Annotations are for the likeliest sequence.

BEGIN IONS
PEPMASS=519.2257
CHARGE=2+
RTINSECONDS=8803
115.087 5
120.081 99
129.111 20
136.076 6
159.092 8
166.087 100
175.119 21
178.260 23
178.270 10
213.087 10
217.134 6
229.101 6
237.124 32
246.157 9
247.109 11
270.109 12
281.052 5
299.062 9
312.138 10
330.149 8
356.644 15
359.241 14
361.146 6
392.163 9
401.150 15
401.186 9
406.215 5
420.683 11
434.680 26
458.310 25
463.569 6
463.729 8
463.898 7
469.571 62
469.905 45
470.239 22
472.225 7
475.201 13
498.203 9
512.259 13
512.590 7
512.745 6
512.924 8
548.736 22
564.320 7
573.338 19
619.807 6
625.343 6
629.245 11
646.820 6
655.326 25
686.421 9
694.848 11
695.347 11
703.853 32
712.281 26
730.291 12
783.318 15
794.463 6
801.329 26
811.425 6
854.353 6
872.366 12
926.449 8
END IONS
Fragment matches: y1 166.087 | y2 237.124 | b4 401.150 | b5 498.203 | b6 629.245 | b7 730.291 | b8 801.329 | b9 872.366 | b7-H2O 712.281 | b8-H2O 783.318 | b9-H2O 854.353 | internal GPD 270.109 | internal PMT-H2O 312.138 | internal PMT 330.149 | internal PMTA 401.186 | internal PMTAA 472.225 | F immonium 120.081
Possible sequences:
- MGPDPMTAAF (prob. 0.99)
Mods: none
Precursor mass error: +1.0 ppm
Bond coverage: 6 of 9
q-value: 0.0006
Neutral mass: 1036.437 Da
Residues whose order the peaks leave open: M1-D4

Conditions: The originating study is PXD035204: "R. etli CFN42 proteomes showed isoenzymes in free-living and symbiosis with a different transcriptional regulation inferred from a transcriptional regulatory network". Sample species: Rhizobium etli CFN 42. Conditions of this sample: strain: CFN42; material: free-living cells; setting: free-living culture; time: 6 h growth; medium: minimal medium with ammonium chloride and succinate. Enzyme: trypsin. Fragmentation: HCD; instrument: LTQ.